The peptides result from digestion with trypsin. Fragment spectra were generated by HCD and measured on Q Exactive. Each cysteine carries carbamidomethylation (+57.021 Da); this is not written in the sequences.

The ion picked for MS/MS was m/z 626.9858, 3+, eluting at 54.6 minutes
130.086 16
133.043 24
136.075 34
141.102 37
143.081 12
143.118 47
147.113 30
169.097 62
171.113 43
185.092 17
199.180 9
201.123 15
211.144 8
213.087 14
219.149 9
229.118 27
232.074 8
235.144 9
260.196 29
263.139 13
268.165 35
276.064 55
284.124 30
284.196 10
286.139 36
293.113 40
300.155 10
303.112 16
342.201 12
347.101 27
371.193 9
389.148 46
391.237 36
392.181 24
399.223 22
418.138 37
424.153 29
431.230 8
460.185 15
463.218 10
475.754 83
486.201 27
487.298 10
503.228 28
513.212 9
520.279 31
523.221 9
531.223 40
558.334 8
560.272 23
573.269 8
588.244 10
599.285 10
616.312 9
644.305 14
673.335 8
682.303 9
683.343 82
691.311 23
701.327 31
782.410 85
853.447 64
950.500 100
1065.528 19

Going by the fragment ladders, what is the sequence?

Precursor at m/z 626.9858 and 3+, hence neutral mass 1877.936 Da.

Starting from water plus a proton (19.018), the y series reads from the C-terminus:
y1 147.113: +128.095 = K
y2 260.196: +113.083 = L/I
y3 391.237: +131.041 = M
y4 520.279: +129.042 = E
y5 683.343: +163.064 = Y
y6 782.410: +99.067 = V
y7 853.447: +71.037 = A
y8 950.500: +97.053 = P
y9 1065.528: +115.028 = D
Subtract the last y ion from the whole peptide (MH+): 813.41 = a gap, not read here

b series | from N-terminus | start H+ (1.007):
b2 143.081: +142.074 = maybe A + A
b3 303.112: +160.031 = C(+57.02)
b4 418.138: +115.026 = D
b5 531.223: +113.085 = L/I
b6 644.305: +113.082 = L/I
b7 701.327: +57.022 = G

Across the two ladders, b 701.327 to the complement of y 1065.528: 113.10 = L/I

The steps fix [gap 142.074]CDLLGLDPAVYEMLK, where a mass stands for residues that they leave open. Each L may be isoleucine.

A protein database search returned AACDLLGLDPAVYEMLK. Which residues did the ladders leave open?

AA weighs 142.074, for the gap of 142.074.
The peptide's calculated mass is 1877.927 Da.

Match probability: 99%
Explained peaks: 130.086 is y1-NH3, 133.043 is C(cam) immonium, 136.075 is Y immonium, 141.102 is int(PA-CO), 143.081 is b2, 143.118 is int(LG-CO), 147.113 is y1, 169.097 is int(PA), 171.113 is int(LG), 185.092 is int(DP-CO), 201.123 is int(DL-CO), 213.087 is int(DP), 229.118 is int(DL), 232.074 is int(AC), 235.144 is int(VY-CO), 260.196 is y2, 263.139 is int(VY), 268.165 is int(PAV), 276.064 is int(CD), 284.124 is int(DPA), 284.196 is int(LLG), 286.139 is int(GLD), 293.113 is int(YE), 303.112 is b3, 342.201 is int(DLL), 347.101 is int(ACD), 389.148 is int(CDL), 391.237 is y3, 392.181 is int(VYE), 399.223 is int(DLLG), 418.138 is b4, 424.153 is int(YEM), 431.230 is int(PAVY), 460.185 is int(ACDL), 463.218 is int(AVYE), 475.754 is y8(2+), 503.228 is a5, 513.212 is b5-H2O, 520.279 is y4, 523.221 is int(VYEM), 531.223 is b5, 560.272 is int(PAVYE), 616.312 is a6, 644.305 is b6, 673.335 is a7, 683.343 is y5, 691.311 is int(PAVYEM), 701.327 is b7, 782.410 is y6, 853.447 is y7, 950.500 is y8, 1065.528 is y9